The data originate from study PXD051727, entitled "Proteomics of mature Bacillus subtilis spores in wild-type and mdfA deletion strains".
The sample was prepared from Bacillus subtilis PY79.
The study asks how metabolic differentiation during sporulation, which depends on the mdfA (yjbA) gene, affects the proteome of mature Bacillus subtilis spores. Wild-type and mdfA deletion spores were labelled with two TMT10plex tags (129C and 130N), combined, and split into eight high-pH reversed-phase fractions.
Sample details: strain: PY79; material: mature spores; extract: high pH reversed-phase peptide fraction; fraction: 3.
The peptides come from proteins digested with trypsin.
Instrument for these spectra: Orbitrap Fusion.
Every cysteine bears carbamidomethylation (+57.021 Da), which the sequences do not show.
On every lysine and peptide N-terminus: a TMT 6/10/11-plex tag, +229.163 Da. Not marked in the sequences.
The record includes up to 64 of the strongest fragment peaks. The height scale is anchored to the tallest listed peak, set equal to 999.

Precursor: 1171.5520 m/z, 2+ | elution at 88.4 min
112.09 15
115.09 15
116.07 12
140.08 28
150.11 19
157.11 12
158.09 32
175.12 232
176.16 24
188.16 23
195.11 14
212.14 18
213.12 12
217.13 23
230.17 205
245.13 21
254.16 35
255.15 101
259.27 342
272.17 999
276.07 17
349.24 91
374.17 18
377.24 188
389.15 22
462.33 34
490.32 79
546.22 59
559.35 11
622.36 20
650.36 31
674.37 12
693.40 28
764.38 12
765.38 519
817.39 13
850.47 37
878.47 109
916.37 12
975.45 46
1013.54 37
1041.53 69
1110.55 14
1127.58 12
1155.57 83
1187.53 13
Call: FICDIYNPDGTPFEGDPR, 0.99
PTMs: only the fixed ones | Intensity explained: 84% | Cleavages seen: 11 of 17 | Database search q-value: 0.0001 | Protein: Glutamine synthetase (glnA, P12425) | Protein positions: 92-109 | Observed mass: 2341.089 Da
Ions assigned:
112.09 15 immonium R-17
115.09 15 ?
116.07 12 ?
140.08 28 ?
150.11 19 ?
157.11 12 y1-18
158.09 32 y1-17
175.12 232 y1
176.16 24 ?
188.16 23 ?
195.11 14 ?
212.14 18 ?
213.12 12 ?
217.13 23 internal-PF-28
230.17 205 intact tag
245.13 21 internal-PF
254.16 35 y2-18
255.15 101 y2-17
259.27 342 ?
272.17 999 y2
276.07 17 internal-CD
349.24 91 a1
374.17 18 internal-PFE
377.24 188 b1
389.15 22 internal-ICD
462.33 34 a2
490.32 79 b2
546.22 59 internal-PFEGD
559.35 11 ?
622.36 20 a3
650.36 31 b3
674.37 12 ?
693.40 28 ?
764.38 12 ?
765.38 519 b4
817.39 13 y7
850.47 37 a5
878.47 109 b5
916.37 12 ?
975.45 46 y9
1013.54 37 a6
1041.53 69 b6
1110.55 14 ?
1127.58 12 a7
1155.57 83 b7
1187.53 13 y11